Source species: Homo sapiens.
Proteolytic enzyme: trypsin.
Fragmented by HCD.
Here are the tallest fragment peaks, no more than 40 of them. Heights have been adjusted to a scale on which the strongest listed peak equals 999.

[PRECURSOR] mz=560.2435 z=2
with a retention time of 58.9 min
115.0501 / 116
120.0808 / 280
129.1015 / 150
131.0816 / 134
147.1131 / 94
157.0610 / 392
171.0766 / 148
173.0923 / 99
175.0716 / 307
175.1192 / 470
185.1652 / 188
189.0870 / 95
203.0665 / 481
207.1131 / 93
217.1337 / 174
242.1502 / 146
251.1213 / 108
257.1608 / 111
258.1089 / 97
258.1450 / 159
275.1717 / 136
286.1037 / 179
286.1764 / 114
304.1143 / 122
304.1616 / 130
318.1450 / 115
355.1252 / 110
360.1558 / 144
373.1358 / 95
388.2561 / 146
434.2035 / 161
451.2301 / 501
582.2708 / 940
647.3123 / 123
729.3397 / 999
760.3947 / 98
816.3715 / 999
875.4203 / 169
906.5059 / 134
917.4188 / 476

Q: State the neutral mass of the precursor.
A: It comes to 1118.472 Da, via (m/z − 1.00728) × 2.

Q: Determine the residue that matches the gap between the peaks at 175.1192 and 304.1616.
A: The residue matching the gap of 129.0424 is glutamine (Q) with deamidation, residue mass 129.0426.

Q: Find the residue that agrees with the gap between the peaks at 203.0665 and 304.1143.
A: They sit 101.0478 apart, and that matches threonine (T) (residue mass 101.0477).

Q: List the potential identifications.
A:
- SDTSFMFQ[Deamidated]R (confident, 99%)

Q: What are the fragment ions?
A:
120.0808,imm F
171.0766,internal TS-H2O
175.0716,a2
175.1192,y1
189.0870,internal TS
203.0665,b2
286.1037,b3-H2O
304.1143,b3
304.1616,y2
373.1358,b4-H2O
434.2035,y3-NH3
451.2301,y3
582.2708,y4
729.3397,y5
816.3715,y6
917.4188,y7